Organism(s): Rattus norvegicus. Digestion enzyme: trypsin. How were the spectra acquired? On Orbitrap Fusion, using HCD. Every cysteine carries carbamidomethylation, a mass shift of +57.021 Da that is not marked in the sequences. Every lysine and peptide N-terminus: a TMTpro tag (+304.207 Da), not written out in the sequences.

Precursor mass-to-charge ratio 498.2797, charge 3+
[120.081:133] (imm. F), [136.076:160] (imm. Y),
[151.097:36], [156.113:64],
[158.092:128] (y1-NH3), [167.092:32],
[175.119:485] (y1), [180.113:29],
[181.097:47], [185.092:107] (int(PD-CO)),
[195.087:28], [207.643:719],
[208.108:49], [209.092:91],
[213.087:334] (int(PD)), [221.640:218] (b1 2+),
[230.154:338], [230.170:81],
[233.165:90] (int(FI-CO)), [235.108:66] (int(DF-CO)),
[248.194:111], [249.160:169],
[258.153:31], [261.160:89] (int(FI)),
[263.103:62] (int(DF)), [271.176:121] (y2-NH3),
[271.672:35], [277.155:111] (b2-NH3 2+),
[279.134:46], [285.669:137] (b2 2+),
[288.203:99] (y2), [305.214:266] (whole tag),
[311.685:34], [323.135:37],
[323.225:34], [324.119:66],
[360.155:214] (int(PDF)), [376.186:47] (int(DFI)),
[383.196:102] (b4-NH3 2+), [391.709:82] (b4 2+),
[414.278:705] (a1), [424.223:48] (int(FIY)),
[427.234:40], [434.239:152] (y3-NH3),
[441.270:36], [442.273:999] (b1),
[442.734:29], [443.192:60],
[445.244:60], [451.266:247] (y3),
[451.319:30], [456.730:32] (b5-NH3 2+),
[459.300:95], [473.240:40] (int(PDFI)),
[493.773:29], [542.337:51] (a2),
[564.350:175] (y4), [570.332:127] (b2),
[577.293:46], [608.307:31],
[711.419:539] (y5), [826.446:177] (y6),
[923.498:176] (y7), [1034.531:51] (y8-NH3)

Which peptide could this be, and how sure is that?
HQPDFIYLR 99%

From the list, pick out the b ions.
b1, b2 and b4.

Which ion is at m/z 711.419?
The ion observed at m/z 711.419 is y5. It represents the last 5 residues (FIYLR), charge 1+.

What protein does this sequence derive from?
Sodium-driven chloride bicarbonate exchanger (Slc4a10, Q80ZA5), residues 967 to 975 (other genes whose proteins hold it: 2).

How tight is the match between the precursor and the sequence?
The expected m/z is 498.2792, making the error +0.9 ppm.